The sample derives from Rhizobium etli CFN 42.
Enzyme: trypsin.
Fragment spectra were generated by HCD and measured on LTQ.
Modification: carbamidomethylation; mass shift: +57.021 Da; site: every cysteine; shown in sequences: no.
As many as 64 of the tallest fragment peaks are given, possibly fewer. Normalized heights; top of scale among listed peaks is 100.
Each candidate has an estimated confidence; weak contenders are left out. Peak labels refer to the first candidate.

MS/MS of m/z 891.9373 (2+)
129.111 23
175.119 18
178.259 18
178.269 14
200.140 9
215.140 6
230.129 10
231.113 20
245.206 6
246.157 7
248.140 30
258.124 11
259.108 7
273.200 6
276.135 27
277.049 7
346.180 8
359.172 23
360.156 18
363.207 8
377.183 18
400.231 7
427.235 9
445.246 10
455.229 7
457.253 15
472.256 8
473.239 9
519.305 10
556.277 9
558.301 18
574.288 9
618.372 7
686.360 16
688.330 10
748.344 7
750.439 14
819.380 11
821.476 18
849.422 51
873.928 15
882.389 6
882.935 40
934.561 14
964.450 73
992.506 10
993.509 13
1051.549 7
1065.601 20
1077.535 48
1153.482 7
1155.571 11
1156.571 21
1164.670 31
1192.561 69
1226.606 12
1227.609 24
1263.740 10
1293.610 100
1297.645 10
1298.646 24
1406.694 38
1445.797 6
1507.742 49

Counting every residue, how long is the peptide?
16 residues.

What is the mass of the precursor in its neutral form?
With 1.00728 as the proton mass, (m/z − 1.00728) × 2 = 1781.860 Da.

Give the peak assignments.
175.119 is y1 +R, 246.157 is y2 +A, 400.231 is y4 +GP, 457.253 is y5 +G, 558.301 is y6 +T, 686.360 is y7 +Q, 849.422 is y8 +Y, 964.450 is y9 +D, 1077.535 is y10 +I, 1192.561 is y11 +D, 1293.610 is y12 +T, 1406.694 is y13 +L, 1507.742 is y14 +T, 276.135 is b2 +QF, 377.183 is b3 +T, 258.124 is b2-H2O, 259.108 is b2-NH3, 359.172 is b3-H2O, 360.156 is b3-NH3, 472.256 is b4-H2O, 473.239 is b4-NH3, 574.288 is b5-NH3, 688.330 is b6-H2O, 248.140 is a2, 882.935 is precursor-H2O++, 215.140 is int(TL)

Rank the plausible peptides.
QFTLTDIDYQTGGPAR [99%]

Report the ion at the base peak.
The signal at m/z 1293.610 corresponds to y12, namely the last 12 residues (TDIDYQTGGPAR), charge 1+.

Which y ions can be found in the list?
y1, y2, y4, y5, y6, y7, y8, y9, y10, y11, y12, y13 and y14.